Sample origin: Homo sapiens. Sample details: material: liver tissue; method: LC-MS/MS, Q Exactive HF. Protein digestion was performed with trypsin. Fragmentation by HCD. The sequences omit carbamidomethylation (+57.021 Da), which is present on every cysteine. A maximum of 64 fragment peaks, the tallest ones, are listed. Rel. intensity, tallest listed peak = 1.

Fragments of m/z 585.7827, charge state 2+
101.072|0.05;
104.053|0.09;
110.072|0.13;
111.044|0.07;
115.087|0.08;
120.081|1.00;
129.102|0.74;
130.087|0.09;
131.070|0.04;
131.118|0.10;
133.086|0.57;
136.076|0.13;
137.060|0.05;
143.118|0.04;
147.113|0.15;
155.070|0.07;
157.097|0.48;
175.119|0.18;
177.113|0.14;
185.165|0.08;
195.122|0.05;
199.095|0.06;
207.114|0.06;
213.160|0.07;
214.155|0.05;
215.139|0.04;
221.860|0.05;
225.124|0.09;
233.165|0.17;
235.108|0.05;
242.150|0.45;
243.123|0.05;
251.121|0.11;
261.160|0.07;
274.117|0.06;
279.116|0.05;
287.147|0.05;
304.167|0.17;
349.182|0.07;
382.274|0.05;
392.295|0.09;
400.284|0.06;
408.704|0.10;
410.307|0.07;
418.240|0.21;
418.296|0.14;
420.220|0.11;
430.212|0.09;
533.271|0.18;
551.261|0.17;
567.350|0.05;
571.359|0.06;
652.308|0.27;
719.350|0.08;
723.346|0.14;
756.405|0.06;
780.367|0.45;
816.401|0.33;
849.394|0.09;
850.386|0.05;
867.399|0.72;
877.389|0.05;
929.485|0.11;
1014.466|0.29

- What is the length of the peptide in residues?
  The peptide has 11 residues.

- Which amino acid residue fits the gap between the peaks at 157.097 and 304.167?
  The gap equals 147.070 and corresponds to phenylalanine (F), which has a residue mass of 147.068.

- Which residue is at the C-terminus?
  Arginine [R].

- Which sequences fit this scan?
  (+43.01)-LFSGATMASSR
ID confidence: secure

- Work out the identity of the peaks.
  imm. F at 120.081; a1 at 129.102; y9 at 867.399; b1 at 157.097; y8 at 780.367; y10 at 1014.466; y6 at 652.308; y1 at 175.119; y5 at 551.261; b2 at 304.167; y7 at 723.346; y4 at 420.220; b4-H2O at 430.212; imm. M at 104.053; y9-H2O at 849.394; y3 at 349.182; internal FS-CO at 207.114; internal FS at 235.108

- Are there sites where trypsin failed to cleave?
  Count: 0.

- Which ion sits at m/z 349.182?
  m/z 349.182 = y3; the last 3 residues (SSR), charge 1+.